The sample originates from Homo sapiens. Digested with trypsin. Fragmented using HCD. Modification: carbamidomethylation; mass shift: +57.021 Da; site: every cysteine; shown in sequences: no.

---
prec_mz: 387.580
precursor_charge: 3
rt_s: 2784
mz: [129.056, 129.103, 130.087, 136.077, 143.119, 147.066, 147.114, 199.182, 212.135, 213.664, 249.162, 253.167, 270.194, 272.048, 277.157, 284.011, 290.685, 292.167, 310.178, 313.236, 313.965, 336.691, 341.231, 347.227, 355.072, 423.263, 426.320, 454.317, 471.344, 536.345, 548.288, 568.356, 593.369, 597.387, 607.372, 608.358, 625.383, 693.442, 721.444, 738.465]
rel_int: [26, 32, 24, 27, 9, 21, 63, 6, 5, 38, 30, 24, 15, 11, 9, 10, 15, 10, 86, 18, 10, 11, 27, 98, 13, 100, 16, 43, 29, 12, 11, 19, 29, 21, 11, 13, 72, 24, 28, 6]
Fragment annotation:
y1	147.114
y2	310.178
y3	423.263
y3^2+	212.135
y4	536.345
y5	593.369
b2	270.194
b3	341.231
b4	454.317
b5	568.356
b6	625.383
b7	738.465
y1-H2O	129.103
y1-NH3	130.087
y2-H2O	292.167
b2-NH3	253.167
b6-H2O	607.372
b6-NH3	608.358
b7-NH3	721.444
a3	313.236
a4	426.320
a6	597.387
internal-LY-CO	249.162
internal-LY	277.157
imm. Y	136.077
Best hit: LRALNGLLYK
Posterior probability: 0.99
Mods: none | Formula: C54H93N15O13 | Intensity explained: 69% | Backbone bonds with an ion: 8 of 9